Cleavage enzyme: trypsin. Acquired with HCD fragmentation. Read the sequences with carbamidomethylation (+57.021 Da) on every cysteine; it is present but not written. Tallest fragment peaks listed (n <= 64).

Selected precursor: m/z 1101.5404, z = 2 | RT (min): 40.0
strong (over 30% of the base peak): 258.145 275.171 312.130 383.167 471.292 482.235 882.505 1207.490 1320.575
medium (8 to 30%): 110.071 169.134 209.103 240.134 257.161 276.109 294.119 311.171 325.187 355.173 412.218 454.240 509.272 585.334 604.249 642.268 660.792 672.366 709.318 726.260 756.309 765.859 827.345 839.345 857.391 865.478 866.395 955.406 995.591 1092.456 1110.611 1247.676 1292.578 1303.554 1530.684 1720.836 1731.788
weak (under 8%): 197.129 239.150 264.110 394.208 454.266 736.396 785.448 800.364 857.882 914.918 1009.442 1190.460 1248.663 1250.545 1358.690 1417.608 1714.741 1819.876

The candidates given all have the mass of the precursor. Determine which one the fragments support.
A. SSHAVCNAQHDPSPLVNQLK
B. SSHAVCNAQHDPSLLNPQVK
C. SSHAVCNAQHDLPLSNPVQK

The peptide is SSHAVCNAQHDLPLSNPVQK (C). Matched b and y ions by option: 15 for A, 20 for B and 27 for C.

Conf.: confident
Labelled peaks: immonium H 110.071, PV-CO internal 169.134, PV internal 197.129, HA internal 209.103, y(2)-H2O 257.161, y(2)-NH3 258.145, y(2) 275.171, b(3)-H2O 294.119, NPV internal 311.171, b(3) 312.130, PVQ internal 325.187, a(4) 355.173, b(4) 383.167, PLSN internal 412.218, a(5) 454.240, y(4)-NH3 454.266, y(4) 471.292, b(5) 482.235, PLSNP internal 509.272, y(5) 585.334, b(11)++ 604.249, b(6) 642.268, b(12)++ 660.792, y(6) 672.366, b(13)++ 709.318, b(7) 756.309, b(14)++ 765.859, y(7) 785.448, b(15)-H2O++ 800.364, b(8) 827.345, b(16)-H2O++ 857.391, b(16)-NH3++ 857.882, y(8)-NH3 865.478, b(16)++ 866.395, y(8) 882.505, b(17)++ 914.918, b(9) 955.406, y(9) 995.591, b(10) 1092.456, y(10) 1110.611, b(11)-NH3 1190.460, b(11) 1207.490, y(11) 1247.676, a(12) 1292.578, b(12)-NH3 1303.554, b(12) 1320.575, y(15) 1720.836, b(16) 1731.788